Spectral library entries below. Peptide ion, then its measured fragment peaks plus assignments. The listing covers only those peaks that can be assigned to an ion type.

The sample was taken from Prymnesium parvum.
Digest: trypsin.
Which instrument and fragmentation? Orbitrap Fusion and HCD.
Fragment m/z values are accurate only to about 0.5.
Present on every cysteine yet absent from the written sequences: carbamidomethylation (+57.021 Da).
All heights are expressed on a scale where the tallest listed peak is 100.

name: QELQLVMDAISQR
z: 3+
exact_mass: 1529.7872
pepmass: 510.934
x: [175.2, 258.2, 286.2, 353.2, 371.1, 373.2, 390.1, 481.3, 499.2, 503.3, 574.4, 595.3, 612.4, 615.3, 637.4, 689.3, 711.3, 820.4, 919.4]
relInt: [44, 15, 9, 19, 34, 17, 86, 38, 62, 71, 100, 23, 61, 20, 15, 80, 15, 66, 11]
ion: ["y1", "b2", "y2-NH3", "b3-H2O", "b3", "y3-NH3", "y3", "b4-H2O", "b4", "y4", "y5", "b5-NH3", "b5", "b11++", "y11++", "y6", "b6", "y7", "y8"]
ID confidence: 0.99

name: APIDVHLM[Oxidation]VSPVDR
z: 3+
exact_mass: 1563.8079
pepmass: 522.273
x: [141.1, 169.1, 175.1, 272.2, 372.2, 447.2, 486.4, 498.6, 535.3, 573.3, 584.8, 642.3, 672.4, 698.9, 747.4, 819.4, 932.5]
relInt: [88, 60, 100, 22, 23, 15, 81, 57, 46, 61, 28, 61, 68, 79, 30, 60, 44]
ion: ["a2", "b2", "y1", "y2-H2O", "y3-NH3", "b8++", "y4", "y13+++", "y9++", "y5", "y10++", "y11++", "y6", "y12++", "y13++", "y7", "y8"]
ID confidence: 0.99

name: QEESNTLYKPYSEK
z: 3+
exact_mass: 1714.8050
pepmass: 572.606
x: [136.1, 147.1, 230.1, 240.1, 241.1, 258.1, 276.3, 312.2, 363.1, 456.2, 564.8, 570.3, 605.4, 623.3, 624.2, 665.3, 671.3, 729.8, 751.5, 784.4, 914.5, 915.6, 947.4, 1027.6]
relInt: [34, 30, 13, 10, 42, 8, 6, 6, 19, 9, 6, 15, 14, 100, 21, 19, 13, 6, 30, 11, 40, 6, 6, 10]
ion: ["Y immonium", "y1", "a2", "b2-H2O", "b2-NH3", "b2", "y2", "y5++", "y3", "b4-H2O", "y9++", "b5-H2O", "y5-H2O", "y5", "y5 isotope", "y11++", "b6-H2O", "y12++", "y6", "b7-H2O", "y7", "y7 isotope", "b8-H2O", "y8"]
ID confidence: 0.99

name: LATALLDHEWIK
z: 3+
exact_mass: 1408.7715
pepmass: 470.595
x: [129.2, 130.1, 147.1, 157.1, 159.1, 185.1, 260.3, 286.2, 446.2, 712.4, 827.3, 940.5]
relInt: [36, 60, 55, 100, 26, 66, 23, 25, 12, 16, 19, 28]
ion: ["y1-H2O", "y1-NH3", "y1", "a2", "W immonium", "b2", "y2", "b3", "y3", "y5", "y6", "y7"]
ID confidence: 0.99

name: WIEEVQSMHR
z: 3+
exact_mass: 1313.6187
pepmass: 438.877
x: [159.1, 175.1, 272.2, 295.1, 312.2, 530.2, 658.4]
relInt: [100, 84, 37, 15, 37, 49, 58]
ion: ["W immonium", "y1", "a2", "y2-NH3", "y2", "y4", "y5"]
ID confidence: 0.99